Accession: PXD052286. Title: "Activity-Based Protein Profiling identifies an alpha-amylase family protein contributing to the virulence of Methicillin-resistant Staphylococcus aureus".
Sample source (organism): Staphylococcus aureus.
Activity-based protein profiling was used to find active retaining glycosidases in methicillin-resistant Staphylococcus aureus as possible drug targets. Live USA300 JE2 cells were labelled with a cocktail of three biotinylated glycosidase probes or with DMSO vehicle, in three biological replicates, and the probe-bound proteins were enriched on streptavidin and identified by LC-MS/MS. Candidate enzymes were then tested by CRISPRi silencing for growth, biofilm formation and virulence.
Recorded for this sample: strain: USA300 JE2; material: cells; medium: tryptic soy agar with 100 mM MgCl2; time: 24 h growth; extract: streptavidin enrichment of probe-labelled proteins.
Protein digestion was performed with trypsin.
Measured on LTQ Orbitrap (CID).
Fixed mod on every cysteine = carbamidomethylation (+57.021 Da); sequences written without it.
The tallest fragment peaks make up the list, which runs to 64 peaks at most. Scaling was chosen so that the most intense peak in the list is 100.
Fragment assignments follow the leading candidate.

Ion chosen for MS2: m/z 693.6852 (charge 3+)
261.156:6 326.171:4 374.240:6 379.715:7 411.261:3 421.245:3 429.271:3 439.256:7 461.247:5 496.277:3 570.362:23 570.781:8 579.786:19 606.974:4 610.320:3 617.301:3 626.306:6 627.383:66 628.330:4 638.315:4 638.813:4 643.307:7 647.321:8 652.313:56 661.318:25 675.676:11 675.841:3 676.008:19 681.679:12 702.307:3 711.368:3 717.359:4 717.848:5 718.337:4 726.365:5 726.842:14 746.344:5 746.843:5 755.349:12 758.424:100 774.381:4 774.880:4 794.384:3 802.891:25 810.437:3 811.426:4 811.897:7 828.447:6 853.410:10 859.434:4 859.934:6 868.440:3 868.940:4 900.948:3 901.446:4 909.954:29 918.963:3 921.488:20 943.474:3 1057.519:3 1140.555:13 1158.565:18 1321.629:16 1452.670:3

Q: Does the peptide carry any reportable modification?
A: No reportable modification.

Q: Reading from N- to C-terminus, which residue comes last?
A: It is lysine (K).

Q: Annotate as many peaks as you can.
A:
y2 +NK	261.156
y3 +I	374.240
y5 +PV	570.362
y6 +G	627.383
y7 +M	758.424
y7²⁺	379.715
y8 +Y	921.488
y8²⁺	461.247
y11²⁺ +DNT	626.306
y12²⁺ +V	675.841
y13²⁺ +T	726.365
y15²⁺ +GN	811.897
y16²⁺ +L	868.440
y17²⁺ +T	918.963
b6	628.330
b8 +TV	828.447
b9 +D	943.474
b10 +N	1057.519
b11 +T	1158.565
b12 +Y	1321.629
b13 +M	1452.670
y11-H2O²⁺	617.301
y13-H2O²⁺	717.359
y13-NH3²⁺	717.848
y14-H2O²⁺	774.381
y14-NH3²⁺	774.880
y15-H2O²⁺	802.891
y16-H2O²⁺	859.434
y16-NH3²⁺	859.934
y17-H2O²⁺	909.954
b3-H2O	326.171
b4-H2O	439.256
b5-H2O	496.277
b6-H2O	610.320
b7-H2O	711.368
b8-H2O	810.437
b8-NH3	811.426
b11-H2O	1140.555
y16²⁺ 13C	868.940

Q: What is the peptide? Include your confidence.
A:
  ELTLGNTVDNTYMGPVINK	99%

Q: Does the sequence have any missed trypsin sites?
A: There are none.

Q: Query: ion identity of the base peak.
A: m/z 758.424 is due to y7, that is, the last 7 residues (MGPVINK), charge 1+.